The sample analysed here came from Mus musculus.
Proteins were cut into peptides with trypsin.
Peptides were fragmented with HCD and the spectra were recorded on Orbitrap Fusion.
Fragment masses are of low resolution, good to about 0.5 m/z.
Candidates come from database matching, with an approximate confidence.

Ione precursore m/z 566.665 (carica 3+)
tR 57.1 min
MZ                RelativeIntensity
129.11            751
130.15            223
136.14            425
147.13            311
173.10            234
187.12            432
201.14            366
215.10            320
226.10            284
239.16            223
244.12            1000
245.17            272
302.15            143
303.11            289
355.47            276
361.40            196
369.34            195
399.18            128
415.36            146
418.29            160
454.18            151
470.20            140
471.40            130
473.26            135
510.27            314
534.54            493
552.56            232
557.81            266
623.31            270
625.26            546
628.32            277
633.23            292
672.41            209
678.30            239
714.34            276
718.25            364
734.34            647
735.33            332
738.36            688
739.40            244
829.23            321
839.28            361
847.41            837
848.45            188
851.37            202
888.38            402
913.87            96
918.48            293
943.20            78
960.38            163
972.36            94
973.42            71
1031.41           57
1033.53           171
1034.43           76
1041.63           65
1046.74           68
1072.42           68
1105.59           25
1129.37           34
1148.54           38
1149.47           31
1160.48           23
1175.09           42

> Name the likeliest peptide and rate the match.
DIKPGNLLLTTNGTLK
Conf.: confident
Other possibilities: -

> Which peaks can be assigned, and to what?
847.41 = y(8), 129.11 = y(1)-H2O, 738.36 = b(7), 734.34 = y(7), 625.26 = b(6), 201.14 = a(2), 147.13 = y(1), 633.23 = y(6), 623.31 = y(12) 2+, 739.40 = b(7) isotope, 851.37 = b(8), 848.45 = y(8) isotope, 960.38 = y(9), 418.29 = y(4), 454.18 = b(4), 415.36 = y(8)-H2O 2+, 1148.54 = b(11)-H2O, 1149.47 = b(11)-H2O isotope

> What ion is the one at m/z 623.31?
mz=623.31; ion=y(12) 2+; description=the last 12 residues (GNLLLTTNGTLK), charge 2+

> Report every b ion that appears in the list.
b4, b6, b7 and b8.

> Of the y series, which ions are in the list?
y1, y4, y6, y7, y8, y9 and y12.